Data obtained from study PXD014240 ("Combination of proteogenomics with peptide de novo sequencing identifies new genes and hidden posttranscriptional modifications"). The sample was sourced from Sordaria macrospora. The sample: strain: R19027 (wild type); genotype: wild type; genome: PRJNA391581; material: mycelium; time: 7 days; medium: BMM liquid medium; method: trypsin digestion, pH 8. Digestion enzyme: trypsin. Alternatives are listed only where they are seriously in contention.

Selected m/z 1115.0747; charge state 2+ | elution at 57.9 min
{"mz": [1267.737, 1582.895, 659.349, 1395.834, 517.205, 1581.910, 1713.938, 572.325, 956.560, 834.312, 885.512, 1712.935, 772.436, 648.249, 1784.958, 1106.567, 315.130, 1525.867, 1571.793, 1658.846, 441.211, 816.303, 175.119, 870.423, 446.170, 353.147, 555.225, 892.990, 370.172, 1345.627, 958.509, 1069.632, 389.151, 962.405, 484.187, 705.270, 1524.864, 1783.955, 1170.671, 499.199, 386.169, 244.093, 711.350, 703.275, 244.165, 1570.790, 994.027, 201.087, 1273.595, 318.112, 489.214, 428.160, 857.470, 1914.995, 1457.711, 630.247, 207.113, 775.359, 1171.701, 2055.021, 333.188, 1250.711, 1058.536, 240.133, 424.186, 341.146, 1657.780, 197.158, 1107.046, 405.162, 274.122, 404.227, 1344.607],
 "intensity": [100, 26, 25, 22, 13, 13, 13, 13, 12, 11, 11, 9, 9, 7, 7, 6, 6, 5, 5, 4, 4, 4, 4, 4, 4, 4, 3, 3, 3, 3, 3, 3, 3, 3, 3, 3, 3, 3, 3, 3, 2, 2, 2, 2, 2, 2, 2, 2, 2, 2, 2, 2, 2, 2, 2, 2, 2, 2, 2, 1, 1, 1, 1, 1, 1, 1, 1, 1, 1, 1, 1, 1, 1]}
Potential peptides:
* GGEAMAMGEKPTLALISPAASAR (0.99)
Modifications: none
Theoretical neutral mass: 2228.1293 Da
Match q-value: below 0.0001
Neutral mass: 2228.135 Da
Fragment matches: 175.119 y1, 333.188 y3, 404.227 y4, 572.325 y6, 659.349 y7, 772.436 y8, 885.512 y9, 956.560 y10, 1069.632 y11, 1170.671 y12, 1267.737 y13, 1395.834 y14, 1524.864 y15, 1581.910 y16, 1712.935 y17, 1783.955 y18, 1914.995 y19, 244.093 b3, 315.130 b4, 446.170 b5, 517.205 b6, 648.249 b7, 705.270 b8, 834.312 b9, 962.405 b10, 1273.595 b13, 1344.607 b14, 1457.711 b15, 1570.790 b16, 2055.021 b22, 1250.711 y13-NH3, 428.160 b5-H2O, 499.199 b6-H2O, 630.247 b7-H2O, 816.303 b9-H2O, 489.214 a6, 1106.567 parent-NH3(2+), 201.087 int. EA, 240.133 int. PAA, 274.122 int. AMA, 318.112 int. MGE, 389.151 int. GEAM, 405.162 int. AMAM, 1713.938 y17 iso1